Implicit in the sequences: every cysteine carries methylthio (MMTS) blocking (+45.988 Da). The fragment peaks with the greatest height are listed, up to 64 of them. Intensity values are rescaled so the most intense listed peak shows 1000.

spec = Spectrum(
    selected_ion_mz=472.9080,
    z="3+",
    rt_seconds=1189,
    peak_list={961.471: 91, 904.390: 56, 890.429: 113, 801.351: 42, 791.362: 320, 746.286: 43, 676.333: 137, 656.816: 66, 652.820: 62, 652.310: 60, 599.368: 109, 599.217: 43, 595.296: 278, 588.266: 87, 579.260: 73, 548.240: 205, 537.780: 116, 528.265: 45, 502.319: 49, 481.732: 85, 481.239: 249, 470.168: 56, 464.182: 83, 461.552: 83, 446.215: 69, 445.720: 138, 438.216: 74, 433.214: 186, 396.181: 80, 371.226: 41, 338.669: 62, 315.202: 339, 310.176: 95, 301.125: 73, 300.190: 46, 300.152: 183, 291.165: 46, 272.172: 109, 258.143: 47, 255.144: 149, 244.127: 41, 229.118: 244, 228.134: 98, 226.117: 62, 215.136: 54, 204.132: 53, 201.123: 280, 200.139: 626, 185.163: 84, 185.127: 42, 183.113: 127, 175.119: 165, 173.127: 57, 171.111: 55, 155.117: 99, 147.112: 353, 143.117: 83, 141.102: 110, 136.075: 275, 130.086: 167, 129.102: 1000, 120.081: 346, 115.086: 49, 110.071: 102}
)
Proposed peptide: NIDLAVDKDGNSR, near certain, 99%
Modified residues: none
Elemental formula: C57H97N19O23
Precursor error: +1.2 ppm
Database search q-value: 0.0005
Residues the ladder does not order: N1-I2, G10-S12
Fragment ions: 175.119: y1, 200.139: a2, 228.134: b2, 300.152: int. DLA, 338.669: y6^2+, 396.181: y7^2+, 433.214: y4, 445.720: y8^2+, 481.239: y9^2+, 537.780: y10^2+, 548.240: y5, 595.296: y11^2+, 676.333: y6, 791.362: y7, 890.429: y8, 961.471: y9

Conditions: Digestion: trypsin. How were the spectra acquired? On Orbitrap Exploris 480, using HCD.